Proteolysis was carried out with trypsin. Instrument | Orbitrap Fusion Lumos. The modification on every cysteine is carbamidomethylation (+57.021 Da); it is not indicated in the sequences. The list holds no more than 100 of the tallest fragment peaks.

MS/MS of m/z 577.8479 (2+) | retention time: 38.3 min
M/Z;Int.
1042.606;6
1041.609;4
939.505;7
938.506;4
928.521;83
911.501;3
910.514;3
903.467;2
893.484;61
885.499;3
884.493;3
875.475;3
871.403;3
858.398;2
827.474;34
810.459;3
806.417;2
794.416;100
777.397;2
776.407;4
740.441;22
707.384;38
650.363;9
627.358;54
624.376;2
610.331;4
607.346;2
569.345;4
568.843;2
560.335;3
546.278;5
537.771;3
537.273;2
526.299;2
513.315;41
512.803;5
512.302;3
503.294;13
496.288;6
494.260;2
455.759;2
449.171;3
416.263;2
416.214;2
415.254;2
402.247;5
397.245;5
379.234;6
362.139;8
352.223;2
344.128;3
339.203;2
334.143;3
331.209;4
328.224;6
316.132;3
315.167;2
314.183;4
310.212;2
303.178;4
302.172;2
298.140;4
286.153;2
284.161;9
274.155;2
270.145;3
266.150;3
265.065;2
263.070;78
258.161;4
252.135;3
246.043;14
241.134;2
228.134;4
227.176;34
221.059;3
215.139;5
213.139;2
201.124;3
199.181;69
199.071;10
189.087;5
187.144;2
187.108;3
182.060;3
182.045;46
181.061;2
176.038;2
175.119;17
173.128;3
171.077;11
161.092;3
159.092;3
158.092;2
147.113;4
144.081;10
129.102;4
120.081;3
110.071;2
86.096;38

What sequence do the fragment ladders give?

Given a precursor m/z of 577.8479 and a charge of 2+, the neutral mass equals 1153.681 Da.

For the y series, read from the C-terminus and start from water plus a proton (19.018):
y1 175.119: +156.101 = R
y2 303.178: +128.059 = Q
y3 416.263: +113.085 = L/I
y4 513.315: +97.052 = P
y5 627.358: +114.043 = N
y6 740.441: +113.083 = L/I
y7 827.474: +87.033 = S
y8 928.521: +101.047 = T
y9 1041.609: +113.088 = L/I
Gap between the last y ion and the whole peptide (MH+): 113.08 = L/I

b series (read from the N-terminus; start 1.007, a proton):
b2 227.176: +226.169 = perhaps L/I + L/I
b3 328.224: +101.048 = T
b4 415.254: +87.030 = S

The peptide assignment is LLTSINPLQR, for which the calculated mass is 1153.682 Da. Caveat: nothing in these steps tells L from I.

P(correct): 0.99
Annotation: 928.521 -> y8, 199.181 -> a2, 627.358 -> y5, 513.315 -> y4, 86.096 -> L/I immonium, 827.474 -> y7, 227.176 -> b2, 740.441 -> y6, 175.119 -> y1, 171.077 -> int TS-18, 284.161 -> int LTS-18, 328.224 -> b3, 496.288 -> y4-17, 215.139 -> int LT, 189.087 -> int TS, 397.245 -> b4-18, 303.178 -> y2, 610.331 -> y5-17, 1041.609 -> y9, 314.183 -> y5^2, 228.134 -> int IN, 512.302 -> y9-18^2, 161.092 -> int TS-28, 910.514 -> y8-18, 173.128 -> int SI-28, 201.124 -> int SI, 911.501 -> y8-17, 302.172 -> int LTS, 286.153 -> y2-17, 310.212 -> b3-18, 415.254 -> b4, 455.759 -> y8-18^2, 416.214 -> int TSIN, 568.843 -> parent-18^2, 187.144 -> int LT-28, 624.376 -> b6-18, 158.092 -> y1-17, 339.203 -> int PLQ, 315.167 -> int SIN, 416.263 -> y3
Probable second peptide in the scan: DM[Oxidation]VSGFTAGVR (2+, m/z 578.28): 263.070 -> b2, 331.209 -> y3, 362.139 -> b3, 402.247 -> y4, 449.171 -> b4, 503.294 -> y5, 650.363 -> y6, 707.384 -> y7, 794.416 -> y8, 893.484 -> y9